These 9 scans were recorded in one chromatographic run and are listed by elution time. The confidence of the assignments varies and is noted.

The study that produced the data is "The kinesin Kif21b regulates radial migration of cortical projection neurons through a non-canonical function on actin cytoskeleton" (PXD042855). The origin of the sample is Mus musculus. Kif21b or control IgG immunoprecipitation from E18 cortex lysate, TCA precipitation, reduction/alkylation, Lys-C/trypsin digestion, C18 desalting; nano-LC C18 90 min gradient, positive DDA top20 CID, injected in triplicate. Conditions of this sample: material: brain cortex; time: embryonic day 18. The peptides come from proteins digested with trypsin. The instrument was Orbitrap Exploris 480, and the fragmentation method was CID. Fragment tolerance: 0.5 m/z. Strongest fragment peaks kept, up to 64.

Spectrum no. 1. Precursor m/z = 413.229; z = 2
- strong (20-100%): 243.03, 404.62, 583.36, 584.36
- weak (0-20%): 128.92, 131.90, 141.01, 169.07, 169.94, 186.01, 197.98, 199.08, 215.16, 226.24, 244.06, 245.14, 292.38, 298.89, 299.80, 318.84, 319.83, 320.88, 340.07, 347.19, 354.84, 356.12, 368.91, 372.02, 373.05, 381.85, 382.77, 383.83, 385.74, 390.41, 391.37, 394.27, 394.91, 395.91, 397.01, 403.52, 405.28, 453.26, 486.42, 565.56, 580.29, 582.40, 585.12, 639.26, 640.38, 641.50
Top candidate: (cam)-GQPLEPK
ID confidence: leaning
Measured neutral mass: 824.443 Da
Ion assignments:
y3 373.05
y5 583.36
b2 243.03
b3 340.07
b5 582.40
precursor-H2O++ 404.62
y5 M+1 584.36

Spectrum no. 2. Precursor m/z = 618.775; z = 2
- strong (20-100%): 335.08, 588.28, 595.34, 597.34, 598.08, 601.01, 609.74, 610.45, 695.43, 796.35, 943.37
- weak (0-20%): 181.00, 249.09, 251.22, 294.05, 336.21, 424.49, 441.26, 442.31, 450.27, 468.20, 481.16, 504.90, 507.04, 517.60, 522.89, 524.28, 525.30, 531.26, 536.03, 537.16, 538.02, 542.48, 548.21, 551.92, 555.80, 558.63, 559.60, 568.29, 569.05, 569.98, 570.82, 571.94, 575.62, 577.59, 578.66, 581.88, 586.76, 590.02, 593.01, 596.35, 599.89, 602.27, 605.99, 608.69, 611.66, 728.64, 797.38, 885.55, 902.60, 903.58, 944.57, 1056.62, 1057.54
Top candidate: (carb)-HIFTASSDC(cam)R
ID confidence: fairly confident
Calculated monoisotopic mass: 1235.5353 Da
Intensity explained: 31%
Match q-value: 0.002
Protein match: Kinesin-like protein KIF21B (Kif21b, Q9QXL1)
Organism: Mus musculus
Measured neutral mass: 1235.535 Da
Ion assignments:
y2 335.08
y3 450.27
y4 537.16
y6 695.43
y7 796.35
y8 943.37
y9 1056.62
b1 181.00
b2 294.05
b3 441.26
b4 542.48
b4-H2O 524.28
b5-H2O 595.34
precursor-H2O++ 609.74
b4-H2O M+1 525.30
y7 M+1 797.38
y8 M+1 944.57
y9 M+1 1057.54

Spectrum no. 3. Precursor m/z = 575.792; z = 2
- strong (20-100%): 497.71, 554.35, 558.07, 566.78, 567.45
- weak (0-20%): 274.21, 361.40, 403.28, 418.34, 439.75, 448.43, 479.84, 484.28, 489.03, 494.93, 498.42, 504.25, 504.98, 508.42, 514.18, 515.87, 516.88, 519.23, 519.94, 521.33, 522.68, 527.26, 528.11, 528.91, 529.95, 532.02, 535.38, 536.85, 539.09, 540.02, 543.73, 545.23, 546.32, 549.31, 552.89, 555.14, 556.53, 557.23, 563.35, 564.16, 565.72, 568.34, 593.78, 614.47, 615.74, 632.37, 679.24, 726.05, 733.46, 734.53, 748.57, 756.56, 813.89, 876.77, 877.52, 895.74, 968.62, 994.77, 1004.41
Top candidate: (carb)-IVM(ox)TQTPSSK
ID confidence: fairly confident
Calculated monoisotopic mass: 1149.5700 Da
Intensity explained: 37%
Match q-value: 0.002
Measured neutral mass: 1149.569 Da
Ion assignments:
y4 418.34
y5 519.23
y7 748.57
y9++ 497.71
b3 403.28
b4 504.25
b5 632.37
b6 733.46
b9 1004.41
y8-H2O 877.52
b5-H2O 614.47
precursor-H2O++ 566.78
b6 M+1 734.53

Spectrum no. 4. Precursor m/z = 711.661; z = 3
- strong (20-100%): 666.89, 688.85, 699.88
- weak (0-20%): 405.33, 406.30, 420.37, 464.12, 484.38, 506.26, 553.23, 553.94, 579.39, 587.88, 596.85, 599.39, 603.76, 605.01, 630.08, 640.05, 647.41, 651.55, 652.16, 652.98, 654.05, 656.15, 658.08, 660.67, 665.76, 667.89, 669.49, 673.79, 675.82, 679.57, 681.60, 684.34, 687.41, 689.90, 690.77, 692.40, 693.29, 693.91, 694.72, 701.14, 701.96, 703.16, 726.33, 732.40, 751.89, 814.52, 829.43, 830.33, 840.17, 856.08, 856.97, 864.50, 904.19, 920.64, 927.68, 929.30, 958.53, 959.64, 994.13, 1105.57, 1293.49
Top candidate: DRVLQNLSTM(ox)EC(cam)YTEEK with an M+1 precursor
ID confidence: leaning
Measured neutral mass: 2131.961 Da (M+1 peak)
Ion assignments:
y3 405.33
y4 506.26
y6 829.43
y7 958.53
y8++ 553.23
y9++ 603.76
y10 1293.49
y10++ 647.41
b4 484.38
b6 726.33
b10++ 587.88
b12++ 732.40
b14++ 864.50
y7 M+1 959.64

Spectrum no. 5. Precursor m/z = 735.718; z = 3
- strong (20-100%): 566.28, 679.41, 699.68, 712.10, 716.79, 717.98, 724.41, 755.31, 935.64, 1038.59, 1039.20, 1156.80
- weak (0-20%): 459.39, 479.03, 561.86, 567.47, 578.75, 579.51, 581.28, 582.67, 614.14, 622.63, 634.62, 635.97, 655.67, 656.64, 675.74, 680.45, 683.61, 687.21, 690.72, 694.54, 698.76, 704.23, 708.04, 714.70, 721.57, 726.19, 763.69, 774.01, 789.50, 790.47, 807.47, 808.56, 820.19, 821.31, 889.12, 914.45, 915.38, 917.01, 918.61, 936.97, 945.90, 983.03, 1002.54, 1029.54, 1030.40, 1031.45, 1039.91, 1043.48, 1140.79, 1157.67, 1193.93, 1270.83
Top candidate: KWDLDQQELIQQIPNAHK with an M+1 precursor
ID confidence: leaning
Next best: KWDLDQQ(deam)ELIQQIPNAHK [doubtful]
Protein match: Kinesin-like protein KIF21B (Kif21b, Q9QXL1)
Organism: Mus musculus
Measured neutral mass: 2204.132 Da (M+1 peak)
Ion assignments (first sequence):
y5 566.28
y6 679.41
y7 807.47
y8 935.64
y10++ 581.28
y13++ 774.01
y17++ 1038.59
b7 914.45
b8 1043.48
b9++ 578.75
b11++ 699.68
b12++ 763.69
b13++ 820.19
y7-H2O 789.50
y7-NH3 790.47
b17++ or y17-H2O++ 1029.54
y5 M+1 567.47
y6 M+1 680.45

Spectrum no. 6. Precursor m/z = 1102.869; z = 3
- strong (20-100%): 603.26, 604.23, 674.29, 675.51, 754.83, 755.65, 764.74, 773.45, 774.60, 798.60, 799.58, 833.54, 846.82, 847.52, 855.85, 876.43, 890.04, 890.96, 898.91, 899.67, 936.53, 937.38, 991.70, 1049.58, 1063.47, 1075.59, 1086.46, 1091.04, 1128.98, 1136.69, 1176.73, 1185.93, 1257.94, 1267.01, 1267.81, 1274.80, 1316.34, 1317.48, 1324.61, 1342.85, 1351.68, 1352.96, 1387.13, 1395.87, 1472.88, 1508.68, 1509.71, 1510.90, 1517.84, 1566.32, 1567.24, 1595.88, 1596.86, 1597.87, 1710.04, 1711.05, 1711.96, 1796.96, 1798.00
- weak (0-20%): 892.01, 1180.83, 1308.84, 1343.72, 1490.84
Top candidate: AITSAQGEHQIN(deam)QM(ox)ALSPSGSMLYVASGNAVR with an M+1 precursor
ID confidence: leaning
Next best: AITSAQGEHQINQ(deam)M(ox)ALSPSGSMLYVASGNAVR with an M+1 precursor [doubtful]
Protein match: Kinesin-like protein KIF21B (Kif21b, Q9QXL1)
Organism: Mus musculus
Measured neutral mass: 3305.585 Da (M+1 peak)
Ion assignments (first sequence):
y6 603.26
y7 674.29
y8 773.45
y9 936.53
y10 1049.58
y11 1180.83
y13 1324.61
y15 1508.68
y16 1595.88
y16++ 798.60
y24++ 1274.80
b11 1136.69
b16++ 855.85
b19++ 991.70
b21++ 1063.47
b22++ 1128.98
b23++ 1185.93
b24++ 1267.01
b27++ 1395.87
b31++ 1566.32
y15-H2O 1490.84
b27-NH3++ or b27-H2O++ 1387.13
y6 M+1 604.23
y8 M+1 774.60
y9 M+1 937.38
y15 M+1 1509.71
y16 M+1 1596.86

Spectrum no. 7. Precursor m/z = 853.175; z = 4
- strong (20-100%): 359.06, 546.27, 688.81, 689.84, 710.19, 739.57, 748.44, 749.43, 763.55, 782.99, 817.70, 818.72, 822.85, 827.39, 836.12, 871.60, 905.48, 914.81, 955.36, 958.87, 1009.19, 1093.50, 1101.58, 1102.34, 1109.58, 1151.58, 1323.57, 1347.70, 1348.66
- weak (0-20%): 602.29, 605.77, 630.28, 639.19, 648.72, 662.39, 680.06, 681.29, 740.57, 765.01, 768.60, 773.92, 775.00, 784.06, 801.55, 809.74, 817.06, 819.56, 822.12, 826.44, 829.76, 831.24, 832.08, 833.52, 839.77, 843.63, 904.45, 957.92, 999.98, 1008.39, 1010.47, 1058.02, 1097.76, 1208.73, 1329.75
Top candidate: QSSGLYSLSSVVSVTSSSQPVTC(cam)NVAHP(ox)ATNTK
ID confidence: doubtful
Next best: QSSGLYSLSSVVSVTSSSQP(ox)VTC(cam)NVAHPATNTK [doubtful]
Measured neutral mass: 3408.671 Da
Ion assignments (first sequence):
y12 1329.75
y14++ 763.55
y15++ 827.39
y17++ 914.81
y18++ 957.92
y18+++ 639.19
y19++ 1008.39
y20++ 1058.02
y21++ 1101.58
b10 1010.47
b11 1109.58
b12 1208.73
y6-NH3 630.28
b16-H2O++ 782.99
b17-H2O++ 826.44
b9-H2O or y17-H2O++ 905.48

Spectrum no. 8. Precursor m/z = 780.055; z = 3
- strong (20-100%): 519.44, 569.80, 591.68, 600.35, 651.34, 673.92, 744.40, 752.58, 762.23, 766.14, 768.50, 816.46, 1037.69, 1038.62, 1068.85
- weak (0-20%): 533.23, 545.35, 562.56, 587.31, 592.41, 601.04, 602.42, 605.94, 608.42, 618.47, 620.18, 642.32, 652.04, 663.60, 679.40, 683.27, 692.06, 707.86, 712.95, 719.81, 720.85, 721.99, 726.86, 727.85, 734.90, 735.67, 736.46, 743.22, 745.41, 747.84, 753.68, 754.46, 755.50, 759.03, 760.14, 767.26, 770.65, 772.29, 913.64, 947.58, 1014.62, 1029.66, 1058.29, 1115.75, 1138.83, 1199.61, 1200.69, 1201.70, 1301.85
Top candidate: (carb)-IEGC(cam)HIC(cam)TSVTPGEPQVLLGK
ID confidence: doubtful
Measured neutral mass: 2337.143 Da
Ion assignments:
y7 754.46
y10 1037.69
y10++ 519.44
y11 1138.83
y11++ 569.80
b10 1200.69
b10++ 601.04
b11++ 651.34
b10-H2O++ 591.68
b11-H2O++ 642.32
y10 M+1 1038.62
b10 M+1 1201.70

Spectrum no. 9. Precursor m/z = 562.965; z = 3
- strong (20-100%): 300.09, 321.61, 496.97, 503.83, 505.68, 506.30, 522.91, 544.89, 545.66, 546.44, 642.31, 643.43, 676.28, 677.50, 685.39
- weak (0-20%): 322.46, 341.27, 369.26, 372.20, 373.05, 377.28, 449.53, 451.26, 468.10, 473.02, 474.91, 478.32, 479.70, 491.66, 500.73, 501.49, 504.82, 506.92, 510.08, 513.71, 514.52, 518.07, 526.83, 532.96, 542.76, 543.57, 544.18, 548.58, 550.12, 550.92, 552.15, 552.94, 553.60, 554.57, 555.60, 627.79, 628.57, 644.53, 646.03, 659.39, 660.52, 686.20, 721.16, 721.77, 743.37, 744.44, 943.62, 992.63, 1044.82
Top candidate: LWNYVPGLTPC(cam)LPR with an M+1 precursor
ID confidence: leaning
Next best: LWN(deam)YVPGLTPC(cam)LPR [doubtful]
Measured neutral mass: 1685.873 Da (M+1 peak)
Ion assignments (first sequence):
y5 642.31
y5++ 321.61
y6 743.37
y6++ 372.20
y9++ 505.68
b2 300.09
b5 676.28
b9++ 522.91
y10-H2O++ 546.44
b9-H2O++ 513.71
y5 M+1 643.43